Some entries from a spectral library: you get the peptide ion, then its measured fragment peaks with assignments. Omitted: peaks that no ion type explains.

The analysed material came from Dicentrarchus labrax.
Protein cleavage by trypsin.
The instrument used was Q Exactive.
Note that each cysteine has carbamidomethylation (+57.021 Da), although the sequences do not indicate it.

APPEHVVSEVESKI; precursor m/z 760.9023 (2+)
110.072 25 imm(H)
141.102 100 a2
169.097 39 b2
198.124 16 int SK-H2O
216.134 41 int SK
217.082 9 int SE
260.197 27 y2
347.229 29 y3
395.193 10 b4
476.272 11 y4
532.250 10 b5
631.318 18 b6
659.351 13 int PPEHVV
725.382 32 y13++
730.385 16 b7
791.411 13 y7
890.476 11 y8
1045.516 14 b10
1126.609 16 y10
1174.574 22 b11
1243.595 12 b12-H2O
1352.711 46 y12
Confidence: 99%

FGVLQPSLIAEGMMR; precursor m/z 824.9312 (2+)
120.081 7 imm(F)
129.102 4 int GV-CO
157.097 1 int GV
175.119 4 y1
185.092 1 int PS
185.165 3 int VL-CO
205.097 15 b2
213.160 3 int VL
226.118 1 int QP
242.150 11 int LQ
270.181 3 int GVL
280.165 1 int PSL-H2O
298.176 2 int PSL
304.166 31 b3
341.218 2 int VLQ
389.254 7 a4
411.260 2 int PSLI
417.250 7 b4
494.222 10 y4
517.313 3 a5
545.308 4 b5
607.804 2 y11-H2O++
623.263 2 y5
694.300 9 y6
920.469 3 y8
1007.502 6 y9
1086.544 3 y10-H2O
1087.531 4 y10-NH3
1104.554 100 y10
1215.589 6 y11-NH3
1232.614 11 y11
1345.698 4 y12
Confidence: 99%

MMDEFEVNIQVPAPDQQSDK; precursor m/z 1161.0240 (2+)
244.094 3 int DQ
245.077 5 b2-H2O
247.075 3 int MD
262.138 2 y2
277.118 3 int EF
341.146 4 int PDQ
376.117 6 int MDE
378.115 7 b3
392.147 4 int DEF
455.262 3 int VNIQ
469.205 4 int PDQQ
477.231 3 y4
507.156 3 b4
521.190 4 int DEFE
523.186 4 int MDEF
588.262 8 y5-NH3
605.288 13 y5
654.226 5 b5
671.264 8 int PDQQSD
817.367 41 y7
864.319 5 b7-H2O
882.343 4 b7
888.406 5 y8
967.448 5 y9-H2O
985.457 100 y9
1084.525 18 y10
1109.468 4 b9
1194.566 3 y11-H2O
1195.554 13 y11-NH3
1212.587 5 y11
1325.670 8 y12
1439.714 8 y13
1440.715 8 y13 13C
1667.812 3 y15
Confidence: 99%

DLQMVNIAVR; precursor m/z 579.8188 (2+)
84.045 22 imm(Q-NH3)
86.097 33 imm(L/I)
87.056 2 imm(N)
88.040 7 a1
101.071 53 imm(Q)
104.053 3 imm(M)
143.118 2 int AV-CO
158.092 3 y1-NH3
171.113 2 int AV
175.119 21 y1
200.139 4 int NI-CO
201.123 100 a2
214.118 6 int VN
228.134 6 int NI
229.118 31 b2
232.111 3 int QM-CO
242.150 4 int LQ
257.160 3 y2-NH3
260.106 4 int QM
274.187 9 y2
299.171 3 int NIA
327.200 2 int VNI
328.198 3 y3-NH3
339.166 4 b3-H2O
345.158 4 int MVN
345.224 22 y3
357.176 30 b3
398.238 2 int VNIA
458.308 12 y4
488.217 5 b4
555.325 5 y5-NH3
569.273 2 b5-H2O
572.351 50 y5
654.392 2 y6-NH3
671.419 60 y6
802.459 66 y7
913.492 9 y8-NH3
930.517 19 y8
Confidence: 99%